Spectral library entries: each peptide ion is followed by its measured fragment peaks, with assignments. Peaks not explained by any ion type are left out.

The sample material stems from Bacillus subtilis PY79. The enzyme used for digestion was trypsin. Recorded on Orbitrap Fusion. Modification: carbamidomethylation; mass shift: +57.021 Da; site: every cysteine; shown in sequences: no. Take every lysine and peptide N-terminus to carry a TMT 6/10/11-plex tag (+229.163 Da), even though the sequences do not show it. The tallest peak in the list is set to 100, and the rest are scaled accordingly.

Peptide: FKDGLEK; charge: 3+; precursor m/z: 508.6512
120.08;3 = immonium F
230.17;23 = cleaved tag
349.24;2 = a1
376.28;10 = y1
377.24;3 = b1
487.31;1 = y2-H2O
505.32;6 = y2
574.36;4 = y6^2+
618.40;2 = y3
675.42;26 = y4
706.50;3 = a2
734.50;3 = b2
790.45;6 = y5
849.53;43 = b3
906.55;5 = b4
991.64;6 = a5
1019.63;4 = b5
1120.68;3 = a6
1148.67;7 = b6
1523.94;100 = p
Match probability: 0.99

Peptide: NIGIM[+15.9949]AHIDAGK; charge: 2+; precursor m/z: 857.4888
110.07;14 = immonium H
209.10;6 = int AH
230.17;89 = cleaved tag
316.22;27 = a1
344.21;100 = b1
366.18;6 = int HID
376.28;18 = y1
429.30;52 = a2
433.30;31 = y2
437.22;6 = int AHID
457.30;40 = b2
504.34;94 = y3
514.32;88 = b3
599.41;74 = a4
619.36;65 = y4
627.40;55 = b4
710.44;46 = b5-CH4SO
732.45;45 = y5
774.44;11 = b5
781.48;40 = b6-CH4SO
845.48;6 = b6
869.51;44 = y6
918.54;35 = b7-CH4SO
940.54;28 = y7
954.54;5 = a7
982.54;5 = b7
1023.58;35 = y8-CH4SO
1031.62;8 = b8-CH4SO
1136.66;5 = y9-CH4SO
1146.65;36 = b9-CH4SO
1193.69;23 = y10-CH4SO
1217.69;5 = b10-CH4SO
1306.77;11 = y11-CH4SO
Match probability: 0.99

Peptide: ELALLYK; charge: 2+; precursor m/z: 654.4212
136.08;4 = immonium Y
185.13;2 = int LA
230.17;50 = cleaved tag
298.21;3 = int LAL
331.22;14 = a1
359.21;37 = b1
376.28;33 = y1
444.30;9 = a2
472.30;29 = b2
515.34;5 = a3
539.34;32 = y2
543.34;56 = b3
628.43;5 = a4
652.43;25 = y3
656.42;51 = b4
741.51;3 = a5
765.51;16 = y4
769.50;29 = b5
836.55;17 = y5
932.57;9 = b6
949.63;12 = y6
1307.84;100 = p
Match probability: 0.99

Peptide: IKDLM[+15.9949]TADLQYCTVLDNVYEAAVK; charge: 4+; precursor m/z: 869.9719
136.08;27 = immonium Y
201.12;8 = int TV
229.12;7 = int DL
230.17;32 = cleaved tag
376.28;53 = y1
475.35;32 = y2
546.38;24 = y3
617.42;24 = y4
746.46;16 = y5
815.54;21 = b3
909.53;35 = y6
1075.66;9 = b5
1176.71;5 = b6
1247.74;11 = b7
1298.77;47 = b8-CH4SO
1362.77;100 = b8
1411.86;13 = b9-CH4SO
1475.86;48 = b9
1539.92;32 = b10-CH4SO
1575.92;12 = a10
1603.92;98 = b10
1702.98;8 = b11-CH4SO
1766.98;32 = b11
1863.01;5 = b12-CH4SO
1927.01;12 = b12
2010.05;27 = b13-H2O
2028.06;12 = b13
Match probability: 0.99

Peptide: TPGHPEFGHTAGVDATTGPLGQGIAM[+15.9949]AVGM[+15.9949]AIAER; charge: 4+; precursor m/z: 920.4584
110.07;9 = immonium H
155.08;6 = int PG
175.12;15 = y1
219.08;6 = int AM[+15.9949]
230.17;19 = cleaved tag
303.22;6 = a1
331.22;23 = b1
375.20;16 = y3
396.23;6 = int PLGQ
485.29;9 = b3
488.28;6 = y4
559.32;9 = y5
594.36;13 = a4
622.35;43 = b4
699.38;38 = y7-CH4SO
763.38;20 = y7
798.45;22 = y8-CH4SO
848.45;16 = b6
862.45;11 = y8
869.49;27 = y9-CH4SO
933.48;12 = y9
995.52;14 = b7
1016.52;14 = y10-CH4SO
1052.54;21 = b8
1087.56;34 = y11-CH4SO
1151.56;8 = y11
1189.60;29 = b9
1257.67;9 = y13-CH4SO
1272.63;22 = b10-H2O
1290.65;19 = b10
1343.68;18 = b11-H2O
1361.68;21 = b11
1400.70;8 = b12-H2O
1418.71;47 = b12
1489.78;17 = a13
1517.79;33 = b13
1614.79;14 = b14-H2O
1632.80;100 = b14
1703.84;45 = b15
1786.88;32 = b16-H2O
1804.89;8 = b16
1887.92;16 = b17-H2O
1944.95;42 = b18-H2O
1962.96;29 = b18
2230.11;7 = b21
2415.20;10 = b23
Match probability: 0.99

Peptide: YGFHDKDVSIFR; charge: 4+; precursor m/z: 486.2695
110.07;100 = immonium H
120.08;27 = immonium F
136.08;13 = immonium Y
175.12;19 = y1
230.17;98 = cleaved tag
305.16;11 = y2-NH3
402.89;8 = b6^3+
450.26;49 = b2
522.30;24 = y4
569.33;49 = a3
597.33;67 = b3
621.37;26 = y5
734.38;11 = b4
736.40;13 = y6
849.41;22 = b5
1093.66;31 = y7
1208.69;51 = y8
1321.70;63 = b7
1327.73;22 = y9-H2O
1345.74;25 = y9
Match probability: 0.99